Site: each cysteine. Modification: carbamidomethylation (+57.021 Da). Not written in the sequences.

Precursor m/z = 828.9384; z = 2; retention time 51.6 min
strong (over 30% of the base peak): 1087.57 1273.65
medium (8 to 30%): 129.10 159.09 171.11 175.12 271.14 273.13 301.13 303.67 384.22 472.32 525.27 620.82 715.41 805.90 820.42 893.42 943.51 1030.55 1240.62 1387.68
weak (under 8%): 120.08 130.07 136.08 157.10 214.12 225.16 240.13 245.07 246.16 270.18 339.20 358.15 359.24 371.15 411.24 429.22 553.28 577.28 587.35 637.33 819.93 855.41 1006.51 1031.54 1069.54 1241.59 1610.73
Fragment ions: GV-CO internal (129.10) | GV internal (157.10) | imm. W (159.09) | b2 (171.11) | y1 (175.12) | VN internal (214.12) | y2 (246.16) | b3 (270.18) | GVN internal (271.14) | NW-CO internal (273.13) | NW internal (301.13) | y3 (359.24) | b4 (384.22) | y4 (472.32) | b5-NH3 (553.28) | y5 (587.35) | y11 2+ (637.33) | y6 (715.41) | precursor-H2O 2+ (819.93) | precursor-NH3 2+ (820.42) | y8 (943.51) | y9 (1030.55) | y10 (1087.57) | y11 (1273.65) | y12 (1387.68)
Call: IGVNWGSLDQDLLAR
Conf.: almost certain
Alternatives: none
Modifications: none
Elemental formula: C73H117N21O23
Calculated mass: 1655.8631 Da
Mass error: -0.5 ppm
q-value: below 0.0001
Precursor neutral mass: 1655.862 Da

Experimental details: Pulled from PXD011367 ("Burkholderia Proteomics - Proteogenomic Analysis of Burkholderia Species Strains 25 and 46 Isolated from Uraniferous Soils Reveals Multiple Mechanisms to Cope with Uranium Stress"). The sample is from Burkholderia sp. H5.7(2011). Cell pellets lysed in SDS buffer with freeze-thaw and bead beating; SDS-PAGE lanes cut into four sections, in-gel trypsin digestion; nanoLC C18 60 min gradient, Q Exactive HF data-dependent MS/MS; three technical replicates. The sample: strain: SRS-46; genome: SAMN08567954; material: cells; treatment: uranyl nitrate; dose: 1000 µM uranium; time: 1 day; medium: 4 M medium with 0.04% yeast extract. Enzymatic digestion was performed using trypsin.